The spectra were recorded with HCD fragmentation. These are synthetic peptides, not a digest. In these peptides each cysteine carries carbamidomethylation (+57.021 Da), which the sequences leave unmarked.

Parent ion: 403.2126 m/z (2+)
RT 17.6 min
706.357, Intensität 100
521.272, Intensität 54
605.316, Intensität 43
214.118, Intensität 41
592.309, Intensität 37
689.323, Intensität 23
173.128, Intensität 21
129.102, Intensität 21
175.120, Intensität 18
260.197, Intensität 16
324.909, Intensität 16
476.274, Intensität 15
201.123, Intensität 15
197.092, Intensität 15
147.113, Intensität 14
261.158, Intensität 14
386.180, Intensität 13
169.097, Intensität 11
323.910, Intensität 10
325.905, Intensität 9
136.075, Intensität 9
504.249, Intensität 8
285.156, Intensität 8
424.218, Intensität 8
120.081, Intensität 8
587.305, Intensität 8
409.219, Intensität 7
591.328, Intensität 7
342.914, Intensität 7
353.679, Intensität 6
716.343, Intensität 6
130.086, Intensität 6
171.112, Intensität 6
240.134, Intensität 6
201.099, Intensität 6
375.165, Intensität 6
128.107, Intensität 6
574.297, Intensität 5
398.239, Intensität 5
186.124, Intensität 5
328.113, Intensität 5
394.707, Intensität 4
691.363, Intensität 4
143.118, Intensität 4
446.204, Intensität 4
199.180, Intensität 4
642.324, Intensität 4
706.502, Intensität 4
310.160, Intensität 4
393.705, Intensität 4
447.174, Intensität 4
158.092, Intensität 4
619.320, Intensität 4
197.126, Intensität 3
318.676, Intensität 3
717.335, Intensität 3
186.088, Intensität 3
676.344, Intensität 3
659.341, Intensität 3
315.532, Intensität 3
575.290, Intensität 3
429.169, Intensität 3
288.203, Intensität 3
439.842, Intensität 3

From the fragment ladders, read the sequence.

For precursor m/z 403.2126 and charge 2+: neutral mass 804.411 Da.

Stepping through the y ions from the C-terminus, beginning from water plus a proton (19.018):
y1 147.113: +128.095 = K
y2 261.158: +114.045 = N
y3 424.218: +163.060 = Y
y4 521.272: +97.054 = P
y5 592.309: +71.037 = A
y6 706.357: +114.048 = N
The last y ion falls 99.06 short of MH+, which corresponds to V

b fragments, read from the N-terminus, starting with one proton (1.007):
b2 214.118: +213.111 = perhaps G + R, or N + V (order unknown)
b3 285.156: +71.038 = A

The matching peptide is VNAPYNK; 804.413 Da is its calculated mass.

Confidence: 99%
Matched peaks: 706.36 y6 | 521.27 y4 | 214.12 b2 | 592.31 y5 | 689.32 y6-NH3 | 129.10 y1-H2O | 197.09 b2-NH3 | 147.11 y1 | 261.16 y2 | 169.10 internal AP | 136.08 imm. Y | 504.25 y4-NH3 | 285.16 b3 | 424.22 y3 | 353.68 y6^2 | 130.09 y1-NH3 | 375.17 internal PYN | 186.12 a2 | 446.20 internal NAPY | 158.09 internal NA-CO | 186.09 internal NA